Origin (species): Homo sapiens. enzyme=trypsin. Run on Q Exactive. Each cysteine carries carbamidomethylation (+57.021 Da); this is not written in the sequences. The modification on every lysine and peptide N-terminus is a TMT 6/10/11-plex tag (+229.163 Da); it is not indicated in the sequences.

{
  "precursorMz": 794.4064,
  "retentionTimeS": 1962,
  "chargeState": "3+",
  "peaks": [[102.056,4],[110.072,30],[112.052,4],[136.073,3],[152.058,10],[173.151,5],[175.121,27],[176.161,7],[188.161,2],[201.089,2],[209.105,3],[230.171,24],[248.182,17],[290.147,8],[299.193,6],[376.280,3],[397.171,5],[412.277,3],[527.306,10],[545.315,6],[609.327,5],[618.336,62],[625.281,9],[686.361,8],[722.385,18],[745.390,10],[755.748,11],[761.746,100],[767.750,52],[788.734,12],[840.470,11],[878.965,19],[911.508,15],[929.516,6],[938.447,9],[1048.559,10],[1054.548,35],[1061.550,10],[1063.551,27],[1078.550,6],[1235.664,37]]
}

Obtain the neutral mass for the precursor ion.
That works out to 2380.197 Da: (m/z − 1.00728) × 3.

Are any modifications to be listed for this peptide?
Yes, the peptide is modified: phosphorylation on S1.

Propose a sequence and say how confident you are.
S[Phospho]LDIAEAHPQFSKEDR 0.99

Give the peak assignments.
m/z 102.06: imm. E
m/z 110.07: imm. H
m/z 175.12: y1
m/z 201.09: AE internal
m/z 209.11: AH internal
m/z 230.17: whole tag
m/z 290.15: y2
m/z 397.17: b1
m/z 412.28: b2-H3PO4
m/z 527.31: b3-H3PO4
m/z 609.33: y8-H2O++
m/z 618.34: y8++
m/z 625.28: b3
m/z 722.39: y10++
m/z 761.75: precursor-H3PO4+++
m/z 788.73: precursor-NH3+++
m/z 840.47: b6-H3PO4
m/z 878.97: y13++
m/z 911.51: b7-H3PO4
m/z 938.45: b6
m/z 1048.56: b8-H3PO4
m/z 1235.66: y8